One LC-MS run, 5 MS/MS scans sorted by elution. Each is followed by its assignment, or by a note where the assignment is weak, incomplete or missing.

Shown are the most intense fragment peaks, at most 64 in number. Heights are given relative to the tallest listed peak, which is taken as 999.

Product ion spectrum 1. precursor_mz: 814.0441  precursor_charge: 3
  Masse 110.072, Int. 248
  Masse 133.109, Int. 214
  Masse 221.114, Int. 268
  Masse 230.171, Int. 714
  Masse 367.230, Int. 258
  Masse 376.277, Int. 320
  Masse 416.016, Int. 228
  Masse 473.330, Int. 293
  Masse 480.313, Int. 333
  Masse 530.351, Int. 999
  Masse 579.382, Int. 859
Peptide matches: {"(+229.16)-HIVSNDS(+79.97)SDSDDEAQGPK(+229.16) picked at isotope +1": "30%", "(+229.16)-HIVSNDSS(+79.97)DSDDEAQGPK(+229.16) picked at isotope +1": "25%", "(+229.16)-HIVSNDSSDS(+79.97)DDEAQGPK(+229.16) picked at isotope +1": "20%", "(+229.16)-HIVS(+79.97)NDSSDSDDEAQGPK(+229.16) picked at isotope +1": "15%"}
The peaks do not settle the modification site.
From protein: Cytosolic phospholipase A2 (Pla2g4a, P47713); Residues: 428-445; Taxon: Mus musculus; Observed mass: 2439.110 Da (M+1 peak)
Fragment assignments for the first candidate:
  Masse 110.072, Int. 248 imm(H)
  Masse 133.109, Int. 214 n/a
  Masse 221.114, Int. 268 n/a
  Masse 230.171, Int. 714 intact tag
  Masse 367.230, Int. 258 b1
  Masse 376.277, Int. 320 y1
  Masse 416.016, Int. 228 n/a
  Masse 473.330, Int. 293 y2
  Masse 480.313, Int. 333 b2
  Masse 530.351, Int. 999 y3
  Masse 579.382, Int. 859 b3

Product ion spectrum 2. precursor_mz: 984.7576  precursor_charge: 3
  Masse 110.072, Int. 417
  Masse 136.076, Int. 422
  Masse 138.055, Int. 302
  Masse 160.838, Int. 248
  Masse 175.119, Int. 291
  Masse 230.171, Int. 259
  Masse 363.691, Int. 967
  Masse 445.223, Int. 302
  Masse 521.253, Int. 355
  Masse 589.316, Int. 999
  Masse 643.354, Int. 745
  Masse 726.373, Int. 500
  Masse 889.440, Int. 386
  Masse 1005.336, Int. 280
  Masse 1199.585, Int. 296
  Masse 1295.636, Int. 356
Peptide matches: {"(+229.16)-SGTNHYSTSSC(+57.02)TPPANGTDS(+79.97)IM(+15.99)ANR picked at isotope +1": "15%", "(+229.16)-SGTNHYSTSSC(+57.02)T(+79.97)PPANGTDSIM(+15.99)ANR picked at isotope +1": "15%", "(+229.16)-SGTNHYSTSSC(+57.02)TPPANGT(+79.97)DSIM(+15.99)ANR picked at isotope +1": "10%", "(+229.16)-SGTNHYSTSS(+79.97)C(+57.02)TPPANGTDSIM(+15.99)ANR picked at isotope +1": "5%"}
The peaks do not settle the modification site.
Observed mass: 2951.251 Da (M+1 peak)
Fragment assignments for the first candidate:
  Masse 110.072, Int. 417 imm(H)
  Masse 136.076, Int. 422 imm(Y)
  Masse 138.055, Int. 302 n/a
  Masse 160.838, Int. 248 n/a
  Masse 175.119, Int. 291 y1
  Masse 230.171, Int. 259 intact tag
  Masse 363.691, Int. 967 b5 2+
  Masse 445.223, Int. 302 b6 2+
  Masse 521.253, Int. 355 n/a
  Masse 589.316, Int. 999 b4
  Masse 643.354, Int. 745 n/a
  Masse 726.373, Int. 500 b5
  Masse 889.440, Int. 386 b6
  Masse 1005.336, Int. 280 n/a
  Masse 1199.585, Int. 296 n/a
  Masse 1295.636, Int. 356 n/a

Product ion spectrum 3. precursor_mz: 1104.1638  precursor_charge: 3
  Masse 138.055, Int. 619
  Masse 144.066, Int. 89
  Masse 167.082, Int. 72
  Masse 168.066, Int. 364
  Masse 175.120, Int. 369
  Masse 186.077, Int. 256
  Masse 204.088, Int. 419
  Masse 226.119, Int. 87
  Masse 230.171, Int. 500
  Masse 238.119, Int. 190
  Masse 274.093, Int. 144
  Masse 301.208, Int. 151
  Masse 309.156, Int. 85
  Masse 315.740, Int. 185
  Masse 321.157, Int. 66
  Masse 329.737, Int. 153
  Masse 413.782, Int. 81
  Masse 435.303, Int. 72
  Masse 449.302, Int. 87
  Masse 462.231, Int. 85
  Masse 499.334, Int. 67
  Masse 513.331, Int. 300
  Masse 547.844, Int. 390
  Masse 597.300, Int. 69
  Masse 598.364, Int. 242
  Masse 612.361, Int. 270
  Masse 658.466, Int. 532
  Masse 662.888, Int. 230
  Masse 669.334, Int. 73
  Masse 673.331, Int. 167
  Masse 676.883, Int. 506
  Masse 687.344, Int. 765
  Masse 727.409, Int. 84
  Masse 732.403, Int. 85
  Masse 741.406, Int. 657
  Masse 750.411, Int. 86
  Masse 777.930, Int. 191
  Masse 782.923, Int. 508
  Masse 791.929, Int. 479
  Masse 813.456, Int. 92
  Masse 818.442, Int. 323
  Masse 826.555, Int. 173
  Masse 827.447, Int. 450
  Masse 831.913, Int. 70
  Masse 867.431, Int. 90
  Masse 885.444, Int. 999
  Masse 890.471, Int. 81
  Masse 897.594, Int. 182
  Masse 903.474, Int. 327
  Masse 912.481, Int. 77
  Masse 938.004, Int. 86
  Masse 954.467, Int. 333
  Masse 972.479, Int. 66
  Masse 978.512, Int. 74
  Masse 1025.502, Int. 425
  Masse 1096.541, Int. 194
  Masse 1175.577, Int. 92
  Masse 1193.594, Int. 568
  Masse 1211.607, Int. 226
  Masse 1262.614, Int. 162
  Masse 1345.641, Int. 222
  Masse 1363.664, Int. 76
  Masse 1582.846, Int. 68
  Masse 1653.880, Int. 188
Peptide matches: unknown
Observed mass: 3309.470 Da

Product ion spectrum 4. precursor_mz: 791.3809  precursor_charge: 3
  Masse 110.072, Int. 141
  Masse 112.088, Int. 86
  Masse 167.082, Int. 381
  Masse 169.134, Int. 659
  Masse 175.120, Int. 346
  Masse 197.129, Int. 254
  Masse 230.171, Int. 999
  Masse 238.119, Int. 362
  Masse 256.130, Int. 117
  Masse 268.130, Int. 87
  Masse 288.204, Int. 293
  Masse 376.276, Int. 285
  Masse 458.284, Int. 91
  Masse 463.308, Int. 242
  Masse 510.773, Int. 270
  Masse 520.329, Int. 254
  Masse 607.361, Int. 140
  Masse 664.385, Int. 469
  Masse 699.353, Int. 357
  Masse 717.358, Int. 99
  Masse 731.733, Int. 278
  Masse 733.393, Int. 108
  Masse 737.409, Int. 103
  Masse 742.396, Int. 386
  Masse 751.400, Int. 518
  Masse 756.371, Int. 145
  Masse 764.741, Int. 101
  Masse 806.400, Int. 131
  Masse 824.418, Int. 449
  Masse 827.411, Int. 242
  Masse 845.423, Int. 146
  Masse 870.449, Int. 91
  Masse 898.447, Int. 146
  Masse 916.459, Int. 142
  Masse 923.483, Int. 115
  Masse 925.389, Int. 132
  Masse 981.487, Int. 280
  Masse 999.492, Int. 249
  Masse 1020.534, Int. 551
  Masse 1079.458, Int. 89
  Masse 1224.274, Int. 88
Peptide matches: {"(+229.16)-VEGS(+79.97)N(+0.98)GAATPSAPVC(+57.02)GSGSK(+229.16)": "90%"}
Precursor error: +3.2 ppm; Bond coverage: 10 of 19; From protein: SRC kinase signaling inhibitor 1 (Srcin1, Q9QWI6); Residues: 667-686; Taxon: Mus musculus; Observed mass: 2371.121 Da
Fragment assignments:
  Masse 110.072, Int. 141 n/a
  Masse 112.088, Int. 86 n/a
  Masse 167.082, Int. 381 n/a
  Masse 169.134, Int. 659 int PV-CO
  Masse 175.120, Int. 346 n/a
  Masse 197.129, Int. 254 int PV
  Masse 230.171, Int. 999 intact tag
  Masse 238.119, Int. 362 int PSA-H2O
  Masse 256.130, Int. 117 int PSA
  Masse 268.130, Int. 87 n/a
  Masse 288.204, Int. 293 n/a
  Masse 376.276, Int. 285 y1
  Masse 458.284, Int. 91 b2
  Masse 463.308, Int. 242 y2
  Masse 510.773, Int. 270 y8 2+
  Masse 520.329, Int. 254 y3
  Masse 607.361, Int. 140 y4
  Masse 664.385, Int. 469 y5
  Masse 699.353, Int. 357 b5-H3PO4
  Masse 717.358, Int. 99 n/a
  Masse 731.733, Int. 278 n/a
  Masse 733.393, Int. 108 n/a
  Masse 737.409, Int. 103 n/a
  Masse 742.396, Int. 386 n/a
  Masse 751.400, Int. 518 n/a
  Masse 756.371, Int. 145 b6-H3PO4
  Masse 764.741, Int. 101 n/a
  Masse 806.400, Int. 131 y6-H2O
  Masse 824.418, Int. 449 y6
  Masse 827.411, Int. 242 b7-H3PO4
  Masse 845.423, Int. 146 n/a
  Masse 870.449, Int. 91 n/a
  Masse 898.447, Int. 146 b8-H3PO4
  Masse 916.459, Int. 142 n/a
  Masse 923.483, Int. 115 y7
  Masse 925.389, Int. 132 b7
  Masse 981.487, Int. 280 n/a
  Masse 999.492, Int. 249 b9-H3PO4
  Masse 1020.534, Int. 551 y8
  Masse 1079.458, Int. 89 b9-H2O
  Masse 1224.274, Int. 88 n/a

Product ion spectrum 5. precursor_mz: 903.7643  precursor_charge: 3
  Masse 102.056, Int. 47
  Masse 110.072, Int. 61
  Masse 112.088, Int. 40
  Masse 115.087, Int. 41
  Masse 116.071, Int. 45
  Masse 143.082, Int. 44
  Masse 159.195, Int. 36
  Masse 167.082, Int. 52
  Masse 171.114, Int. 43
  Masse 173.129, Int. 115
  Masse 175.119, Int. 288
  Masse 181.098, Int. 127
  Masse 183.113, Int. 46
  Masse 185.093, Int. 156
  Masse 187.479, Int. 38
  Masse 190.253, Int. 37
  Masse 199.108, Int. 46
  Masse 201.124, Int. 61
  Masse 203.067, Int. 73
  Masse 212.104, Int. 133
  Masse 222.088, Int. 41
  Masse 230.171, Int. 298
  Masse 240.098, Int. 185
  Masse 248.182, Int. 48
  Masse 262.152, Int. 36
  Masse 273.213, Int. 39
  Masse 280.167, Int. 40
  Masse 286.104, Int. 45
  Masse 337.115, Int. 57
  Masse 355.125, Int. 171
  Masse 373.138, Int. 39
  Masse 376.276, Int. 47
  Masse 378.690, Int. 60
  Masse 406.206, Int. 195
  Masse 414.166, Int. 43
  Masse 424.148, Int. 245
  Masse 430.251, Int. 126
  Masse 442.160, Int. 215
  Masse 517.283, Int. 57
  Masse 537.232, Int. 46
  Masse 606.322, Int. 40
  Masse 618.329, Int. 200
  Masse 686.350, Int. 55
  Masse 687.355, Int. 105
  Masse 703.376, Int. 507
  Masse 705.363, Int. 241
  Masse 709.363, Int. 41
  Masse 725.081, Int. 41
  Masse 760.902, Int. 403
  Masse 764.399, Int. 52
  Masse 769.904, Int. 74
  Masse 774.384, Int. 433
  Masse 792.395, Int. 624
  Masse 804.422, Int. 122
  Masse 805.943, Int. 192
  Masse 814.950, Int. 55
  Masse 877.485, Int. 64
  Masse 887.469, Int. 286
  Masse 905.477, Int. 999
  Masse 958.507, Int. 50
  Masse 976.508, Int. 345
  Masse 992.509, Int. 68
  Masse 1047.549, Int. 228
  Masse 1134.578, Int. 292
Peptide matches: {"(+229.16)-AESTSSISS(+79.97)TNSLSAATTPTVGSSR picked at isotope +1": "25%", "(+229.16)-AESTSSISSTNS(+79.97)LSAATTPTVGSSR picked at isotope +1": "25%", "(+229.16)-AESTSSISST(+79.97)NSLSAATTPTVGSSR picked at isotope +1": "20%", "(+229.16)-AESTSSISS(+79.97)TN(+0.98)SLSAATTPTVGSSR": "20%"}
From protein: SH3-containing GRB2-like protein 3-interacting protein 1 (Sgip1, Q8VD37); Residues: 501-525; Taxon: Mus musculus; Observed mass: 2708.271 Da (M+1 peak)
Fragment assignments for the first candidate:
  Masse 102.056, Int. 47 imm(E)
  Masse 110.072, Int. 61 n/a
  Masse 112.088, Int. 40 imm(R-NH3)
  Masse 115.087, Int. 41 int AA-CO
  Masse 116.071, Int. 45 n/a
  Masse 143.082, Int. 44 int AA
  Masse 159.195, Int. 36 n/a
  Masse 167.082, Int. 52 n/a
  Masse 171.114, Int. 43 int TP-CO
  Masse 173.129, Int. 115 int SI-CO
  Masse 175.119, Int. 288 y1
  Masse 181.098, Int. 127 int TP-H2O
  Masse 183.113, Int. 46 int SI-H2O
  Masse 185.093, Int. 156 n/a
  Masse 187.479, Int. 38 n/a
  Masse 190.253, Int. 37 n/a
  Masse 199.108, Int. 46 int TP
  Masse 201.124, Int. 61 int SI
  Masse 203.067, Int. 73 n/a
  Masse 212.104, Int. 133 n/a
  Masse 222.088, Int. 41 n/a
  Masse 230.171, Int. 298 intact tag
  Masse 240.098, Int. 185 n/a
  Masse 248.182, Int. 48 n/a
  Masse 262.152, Int. 36 y2
  Masse 273.213, Int. 39 a1
  Masse 280.167, Int. 40 n/a
  Masse 286.104, Int. 45 n/a
  Masse 337.115, Int. 57 n/a
  Masse 355.125, Int. 171 n/a
  Masse 373.138, Int. 39 n/a
  Masse 376.276, Int. 47 n/a
  Masse 378.690, Int. 60 n/a
  Masse 406.206, Int. 195 y4
  Masse 414.166, Int. 43 n/a
  Masse 424.148, Int. 245 n/a
  Masse 430.251, Int. 126 b2
  Masse 442.160, Int. 215 n/a
  Masse 517.283, Int. 57 b3
  Masse 537.232, Int. 46 n/a
  Masse 606.322, Int. 40 y6
  Masse 618.329, Int. 200 b4
  Masse 686.350, Int. 55 y7-NH3
  Masse 687.355, Int. 105 b5-H2O
  Masse 703.376, Int. 507 y7
  Masse 705.363, Int. 241 b5
  Masse 709.363, Int. 41 n/a
  Masse 725.081, Int. 41 n/a
  Masse 760.902, Int. 403 n/a
  Masse 764.399, Int. 52 a6
  Masse 769.904, Int. 74 n/a
  Masse 774.384, Int. 433 b6-H2O
  Masse 792.395, Int. 624 b6
  Masse 804.422, Int. 122 y8
  Masse 805.943, Int. 192 n/a
  Masse 814.950, Int. 55 n/a
  Masse 877.485, Int. 64 a7
  Masse 887.469, Int. 286 b7-H2O
  Masse 905.477, Int. 999 b7
  Masse 958.507, Int. 50 n/a
  Masse 976.508, Int. 345 y10
  Masse 992.509, Int. 68 b8
  Masse 1047.549, Int. 228 y11
  Masse 1134.578, Int. 292 y12

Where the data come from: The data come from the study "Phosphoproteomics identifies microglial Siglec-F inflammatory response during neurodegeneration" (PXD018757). The sample originates from Mus musculus. Sample details: method: TMT labelled, phosphopeptide enrichment, LC-MS/MS. Proteins were cut into peptides with trypsin. Precursors were fragmented using HCD.